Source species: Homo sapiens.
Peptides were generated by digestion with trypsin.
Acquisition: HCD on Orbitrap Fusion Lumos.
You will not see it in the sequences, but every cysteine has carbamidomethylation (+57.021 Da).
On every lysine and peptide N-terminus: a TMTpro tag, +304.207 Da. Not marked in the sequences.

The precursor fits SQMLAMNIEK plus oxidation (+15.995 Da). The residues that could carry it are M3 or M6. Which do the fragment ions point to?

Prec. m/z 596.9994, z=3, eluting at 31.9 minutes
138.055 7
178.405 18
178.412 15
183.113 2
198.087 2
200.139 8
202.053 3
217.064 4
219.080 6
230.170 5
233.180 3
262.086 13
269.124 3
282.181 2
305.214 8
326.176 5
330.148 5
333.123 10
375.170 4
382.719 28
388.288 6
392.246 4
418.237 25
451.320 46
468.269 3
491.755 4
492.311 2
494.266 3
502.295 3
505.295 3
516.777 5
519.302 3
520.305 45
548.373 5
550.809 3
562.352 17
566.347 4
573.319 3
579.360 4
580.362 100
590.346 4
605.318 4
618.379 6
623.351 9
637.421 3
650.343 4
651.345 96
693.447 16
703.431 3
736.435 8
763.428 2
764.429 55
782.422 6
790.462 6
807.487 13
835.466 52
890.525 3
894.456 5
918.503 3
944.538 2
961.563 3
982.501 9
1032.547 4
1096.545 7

Judged by b3 at 651.345, b4 at 764.429 and b5 at 835.466, the fit is to M6 and not to M3. M6 bears the modification, and the peptide is SQMLAM[Oxidation]NIEK.

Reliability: very high, 99%
Marked peaks: 219.080 int AM[Oxidation], 262.086 int M[Oxidation]N, 305.214 whole tag, 333.123 int AM[Oxidation]N, 375.170 int M[Oxidation]NI, 392.246 b1, 451.320 y1, 492.311 a2, 502.295 b2-H2O, 520.305 b2, 562.352 y2-H2O, 580.362 y2, 623.351 a3, 651.345 b3, 693.447 y3, 736.435 a4, 764.429 b4, 790.462 y4-NH3, 807.487 y4, 835.466 b5, 890.525 y5-CH4SO, 918.503 b6-CH4SO, 961.563 y6-CH4SO, 982.501 b6, 1032.547 b7-CH4SO, 1096.545 b7